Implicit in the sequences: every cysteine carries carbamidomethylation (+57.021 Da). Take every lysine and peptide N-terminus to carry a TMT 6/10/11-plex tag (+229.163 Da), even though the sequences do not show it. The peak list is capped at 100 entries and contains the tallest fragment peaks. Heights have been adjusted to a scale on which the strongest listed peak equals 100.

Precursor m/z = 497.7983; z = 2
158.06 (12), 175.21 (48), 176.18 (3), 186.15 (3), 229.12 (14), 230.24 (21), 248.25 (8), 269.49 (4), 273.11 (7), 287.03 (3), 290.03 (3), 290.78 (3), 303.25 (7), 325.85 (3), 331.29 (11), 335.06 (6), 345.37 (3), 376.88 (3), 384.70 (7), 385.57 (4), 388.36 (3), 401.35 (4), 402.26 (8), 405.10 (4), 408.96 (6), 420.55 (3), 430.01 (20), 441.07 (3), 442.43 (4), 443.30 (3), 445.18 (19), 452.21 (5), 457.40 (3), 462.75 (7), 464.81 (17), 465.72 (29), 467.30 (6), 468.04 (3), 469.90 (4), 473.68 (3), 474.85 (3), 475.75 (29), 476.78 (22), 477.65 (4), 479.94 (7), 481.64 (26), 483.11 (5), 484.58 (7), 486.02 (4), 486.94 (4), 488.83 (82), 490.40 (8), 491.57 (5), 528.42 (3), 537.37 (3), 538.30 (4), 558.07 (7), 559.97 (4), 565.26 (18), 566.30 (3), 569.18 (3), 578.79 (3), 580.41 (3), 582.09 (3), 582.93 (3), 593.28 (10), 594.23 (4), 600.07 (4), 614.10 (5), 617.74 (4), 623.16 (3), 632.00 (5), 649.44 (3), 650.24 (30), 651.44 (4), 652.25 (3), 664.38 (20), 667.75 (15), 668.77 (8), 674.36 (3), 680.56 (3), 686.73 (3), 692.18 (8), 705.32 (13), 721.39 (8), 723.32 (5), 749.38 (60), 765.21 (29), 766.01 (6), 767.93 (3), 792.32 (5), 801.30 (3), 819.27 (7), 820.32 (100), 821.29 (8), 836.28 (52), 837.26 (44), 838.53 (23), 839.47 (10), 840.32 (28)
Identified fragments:
175.21,y1
664.38,y6
331.29,b1
430.01,b2
593.28,b3
650.24,b4
749.38,b5
820.32,b6
158.06,y1-NH3
229.12,y2-NH3
303.25,a1
721.39,a5
565.26,y5 or a3
488.83,parent-H2O++
594.23,b3 isotope
651.44,b4 isotope
821.29,b6 isotope
Shortlist:
1. TVYGVAR - 99%
Modified residues: only the fixed ones
Precursor mass error: +1.0 ppm
Cleavages seen: 6 of 6
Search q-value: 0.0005
Protein match: Uncharacterized protein (PAPYR_1803, A0ABQ8URB5)
Protein positions: 801-807
Taxon: Paratrimastix pyriformis

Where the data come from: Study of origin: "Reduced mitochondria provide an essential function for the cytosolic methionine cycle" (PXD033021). organism=Paratrimastix pyriformis. Experimental condition: material: cells; tmt channels: differential centrifugation subcellular fractions (LOPIT). Digestion of the proteins employed trypsin. Fragmentation by CID; spectra measured on Orbitrap Fusion. The fragment scans are low resolution (about ±0.5 m/z).